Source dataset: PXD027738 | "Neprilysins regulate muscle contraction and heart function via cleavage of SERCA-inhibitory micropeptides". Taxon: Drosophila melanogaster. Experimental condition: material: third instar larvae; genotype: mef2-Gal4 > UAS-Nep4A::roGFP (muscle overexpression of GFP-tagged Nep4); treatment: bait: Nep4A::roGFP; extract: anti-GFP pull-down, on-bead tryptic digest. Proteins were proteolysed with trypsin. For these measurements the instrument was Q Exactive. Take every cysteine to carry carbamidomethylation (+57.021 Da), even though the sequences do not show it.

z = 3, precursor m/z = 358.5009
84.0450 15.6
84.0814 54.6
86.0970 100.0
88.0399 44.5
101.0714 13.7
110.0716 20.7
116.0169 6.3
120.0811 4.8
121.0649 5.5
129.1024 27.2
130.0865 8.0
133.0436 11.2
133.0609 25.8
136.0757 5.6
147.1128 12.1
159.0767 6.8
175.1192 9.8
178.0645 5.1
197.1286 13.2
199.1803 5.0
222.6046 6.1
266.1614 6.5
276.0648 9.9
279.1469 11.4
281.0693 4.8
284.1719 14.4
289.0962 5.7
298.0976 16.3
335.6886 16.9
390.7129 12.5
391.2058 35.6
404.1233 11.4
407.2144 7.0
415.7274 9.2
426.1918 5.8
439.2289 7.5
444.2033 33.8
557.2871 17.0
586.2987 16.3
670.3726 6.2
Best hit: DCQLICHK
Estimated probability: 99%
Modifications: only the fixed ones; Theoretical neutral mass: 1072.4794 Da; Precursor mass error: +1.4 ppm; Bonds covered: 6 of 7; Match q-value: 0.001; Source protein: GM13116p (CG10737, Q95TV9); Organism: Drosophila melanogaster
Marked peaks:
imm. Q-NH3 84.05
imm. K-NH3 84.08
imm. L/I 86.10
a1 88.04
imm. Q 101.07
imm. H 110.07
y1-H2O 129.10
y1-NH3 130.09
imm. C(cam) 133.04
y1 147.11
y3 2+ 222.60
y2-H2O 266.16
b2 276.06
y4 2+ 279.15
y2 284.17
int(CQ) 289.10
int(CH) 298.10
y5 2+ 335.69
y6-NH3 2+ 391.21
b3 404.12
y3-H2O 426.19
y3 444.20
y4 557.29
y5 670.37